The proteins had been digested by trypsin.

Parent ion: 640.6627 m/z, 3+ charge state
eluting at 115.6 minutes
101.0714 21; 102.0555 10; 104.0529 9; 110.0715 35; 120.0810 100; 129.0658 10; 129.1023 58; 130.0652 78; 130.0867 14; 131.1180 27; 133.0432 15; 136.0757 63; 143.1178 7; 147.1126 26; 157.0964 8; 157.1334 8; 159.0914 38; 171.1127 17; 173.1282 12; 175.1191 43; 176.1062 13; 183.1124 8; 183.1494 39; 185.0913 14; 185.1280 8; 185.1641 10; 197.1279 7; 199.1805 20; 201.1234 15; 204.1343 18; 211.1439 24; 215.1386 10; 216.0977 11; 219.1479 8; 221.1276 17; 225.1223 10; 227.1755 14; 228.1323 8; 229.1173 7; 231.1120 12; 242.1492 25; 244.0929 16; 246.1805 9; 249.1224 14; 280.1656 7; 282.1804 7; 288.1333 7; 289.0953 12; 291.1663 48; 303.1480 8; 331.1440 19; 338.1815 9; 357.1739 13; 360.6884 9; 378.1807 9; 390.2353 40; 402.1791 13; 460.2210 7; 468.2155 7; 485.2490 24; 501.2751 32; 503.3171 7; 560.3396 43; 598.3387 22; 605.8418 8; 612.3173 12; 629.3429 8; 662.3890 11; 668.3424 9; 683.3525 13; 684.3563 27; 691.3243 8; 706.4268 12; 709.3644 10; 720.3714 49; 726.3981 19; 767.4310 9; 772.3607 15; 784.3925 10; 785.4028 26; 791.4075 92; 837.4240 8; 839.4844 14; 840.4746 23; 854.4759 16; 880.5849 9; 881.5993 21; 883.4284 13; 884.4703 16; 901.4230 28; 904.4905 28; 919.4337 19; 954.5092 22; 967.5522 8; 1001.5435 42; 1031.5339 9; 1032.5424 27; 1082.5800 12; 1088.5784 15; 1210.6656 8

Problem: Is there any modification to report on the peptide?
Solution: Yes, record oxidation on M6 and carbamidomethylation on C13.

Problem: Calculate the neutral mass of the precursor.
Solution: Taking the proton mass 1.00728 off the m/z and then multiplying by 3 gives 1918.966 Da.

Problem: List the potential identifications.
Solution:
- IGVGAM(ox)TWSPLAC(cam)GIVSGK, probability 98%

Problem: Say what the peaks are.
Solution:
- 104.0529: imm. M
- 129.1023: y1-18
- 130.0867: y1-17
- 133.0432: imm. C(cam)
- 143.1178: a2
- 147.1126: y1
- 159.0914: imm. W
- 171.1127: b2
- 204.1343: y2
- 228.1323: int. VGA
- 282.1804: int. PLA
- 289.0953: int. AC(cam)G
- 291.1663: y3
- 331.1440: int. C(cam)GI
- 360.6884: y7^2+
- 390.2353: y4
- 402.1791: int. LAC(cam)G
- 501.2751: y10^2+
- 503.3171: y5
- 560.3396: y6
- 612.3173: int. PLAC(cam)GI
- 720.3714: y7
- 791.4075: y8
- 901.4230: b9-18
- 904.4905: y9
- 919.4337: b9
- 1001.5435: y10
- 1088.5784: y11
Likely interfering peptide: QQYEQC(cam)MDLQLFYR [z=3] - y1 175.1191, y2 338.1815, y3 485.2490, y4 598.3387, y5 726.3981, y7 954.5092